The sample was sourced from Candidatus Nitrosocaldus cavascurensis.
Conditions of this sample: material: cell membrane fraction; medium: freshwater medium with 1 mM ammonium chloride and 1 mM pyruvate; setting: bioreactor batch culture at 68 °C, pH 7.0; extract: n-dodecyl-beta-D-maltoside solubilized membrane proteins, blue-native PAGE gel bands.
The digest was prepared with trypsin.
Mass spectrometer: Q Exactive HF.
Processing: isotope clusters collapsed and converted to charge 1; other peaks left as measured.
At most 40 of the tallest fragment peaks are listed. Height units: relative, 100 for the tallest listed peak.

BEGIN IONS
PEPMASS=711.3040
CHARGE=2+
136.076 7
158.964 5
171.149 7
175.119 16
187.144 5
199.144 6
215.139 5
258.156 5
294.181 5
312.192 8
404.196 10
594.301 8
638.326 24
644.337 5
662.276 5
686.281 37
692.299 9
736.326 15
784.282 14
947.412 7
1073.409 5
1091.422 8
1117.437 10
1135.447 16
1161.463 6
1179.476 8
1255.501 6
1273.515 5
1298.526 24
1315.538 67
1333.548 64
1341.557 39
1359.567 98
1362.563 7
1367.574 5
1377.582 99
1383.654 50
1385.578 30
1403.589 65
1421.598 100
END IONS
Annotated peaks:
175.119 → y1
638.326 → y6
1179.476 → y11
784.282 → b7
258.156 → y2-H2O
1161.463 → y11-H2O
215.139 → a2
1421.598 → prec
136.076 → immonium Y
Match: IEYAGPDGTFGTR plus a calcium ion in place of two protons (+37.947 Da), site not determined (0.40); anything else (0.60)
Measured neutral mass: 1420.593 Da